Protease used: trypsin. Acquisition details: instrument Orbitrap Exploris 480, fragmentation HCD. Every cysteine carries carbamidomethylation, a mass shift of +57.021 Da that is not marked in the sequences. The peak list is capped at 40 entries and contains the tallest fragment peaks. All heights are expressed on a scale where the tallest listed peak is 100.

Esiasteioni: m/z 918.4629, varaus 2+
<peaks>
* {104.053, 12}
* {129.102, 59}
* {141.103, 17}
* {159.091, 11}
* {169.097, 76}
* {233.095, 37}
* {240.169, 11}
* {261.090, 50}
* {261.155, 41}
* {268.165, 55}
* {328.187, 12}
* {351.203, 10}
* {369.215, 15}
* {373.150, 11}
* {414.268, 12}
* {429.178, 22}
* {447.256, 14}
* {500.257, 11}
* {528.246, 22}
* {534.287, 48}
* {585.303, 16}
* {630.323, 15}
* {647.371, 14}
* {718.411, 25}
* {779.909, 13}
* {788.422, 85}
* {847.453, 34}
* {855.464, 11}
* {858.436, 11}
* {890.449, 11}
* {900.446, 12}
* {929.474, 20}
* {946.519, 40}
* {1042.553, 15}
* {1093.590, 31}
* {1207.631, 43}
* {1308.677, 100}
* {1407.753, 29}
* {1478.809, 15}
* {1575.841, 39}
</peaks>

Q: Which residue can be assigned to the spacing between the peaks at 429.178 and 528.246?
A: The spacing of 99.068 matches valine (V), whose residue mass is 99.068.

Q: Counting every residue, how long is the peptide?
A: Residues: 17.

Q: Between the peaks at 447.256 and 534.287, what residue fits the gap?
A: Observed 87.031, residue mass 87.032, matched to serine (S).

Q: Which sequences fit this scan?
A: MEPAVTNFVEAISSVKN
Confidence: very high
Alternatives: -

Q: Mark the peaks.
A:
mz,ion
104.053,immonium M
141.103,internal PA-CO
169.097,internal PA
233.095,a2
261.090,b2
261.155,y2
268.165,internal PAV
369.215,internal PAVT
429.178,b4
447.256,y4
528.246,b5
534.287,y5
630.323,internal PAVTNF
647.371,y6
718.411,y7
779.909,y15-NH3²⁺
788.422,y15²⁺
847.453,y8
946.519,y9
1093.590,y10
1207.631,y11
1308.677,y12
1407.753,y13
1575.841,y15

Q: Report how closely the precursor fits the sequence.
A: m/z calculated: 918.4640. Resulting error: -1.2 ppm.

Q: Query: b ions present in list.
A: b2, b4 and b5.

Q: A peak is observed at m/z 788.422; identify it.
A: You are looking at y15²⁺ at m/z 788.422, which corresponds to the last 15 residues (PAVTNFVEAISSVKN), charge 2+.

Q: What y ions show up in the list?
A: y2, y4, y5, y6, y7, y8, y9, y10, y11, y12, y13 and y15.